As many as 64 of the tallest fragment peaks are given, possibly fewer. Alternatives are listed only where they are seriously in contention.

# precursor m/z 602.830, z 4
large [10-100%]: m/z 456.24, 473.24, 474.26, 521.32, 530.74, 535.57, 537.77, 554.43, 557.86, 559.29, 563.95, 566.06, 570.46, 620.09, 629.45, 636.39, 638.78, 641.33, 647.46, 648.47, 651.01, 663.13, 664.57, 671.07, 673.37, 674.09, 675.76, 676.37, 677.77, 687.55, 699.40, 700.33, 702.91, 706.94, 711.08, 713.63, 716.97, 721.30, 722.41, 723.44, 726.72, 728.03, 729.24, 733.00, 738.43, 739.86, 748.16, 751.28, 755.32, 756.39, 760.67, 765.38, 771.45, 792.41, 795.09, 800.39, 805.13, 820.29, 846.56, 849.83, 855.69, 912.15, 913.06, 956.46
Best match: PAGTKEQIEC(+57.02)PLKGVTLLNSPR, 0.99
Modified residues: carbamidomethylation on C10
Monoisotopic mass: 2407.2893 Da
Matched intensity: 19%
Backbone bonds with an ion: 9 of 21
Protein: NAD-dependent malic enzyme (mae2, P40375)
Species: Schizosaccharomyces pombe
Cleavage: one end was not made by the enzyme
Residues the ladder does not order: P1-I8, P11-K13, N19-R22
Ion assignments: 473.24 [y4], 699.40 [y6], 800.39 [y7], 956.46 [y9], 728.03 [y13^2], 792.41 [y14^2], 557.86 [b10^2], 755.32 [b14^2], 805.13 [b15^2], 855.69 [b16^2], 912.15 [b17^2], 474.26 [y4+i]

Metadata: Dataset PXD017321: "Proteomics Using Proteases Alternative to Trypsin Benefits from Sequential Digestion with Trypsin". The sample under study is from Schizosaccharomyces pombe OY26. Instrument used: LTQ Orbitrap Elite. Fragmentation used: CID. Fragment tolerance: 0.5 m/z.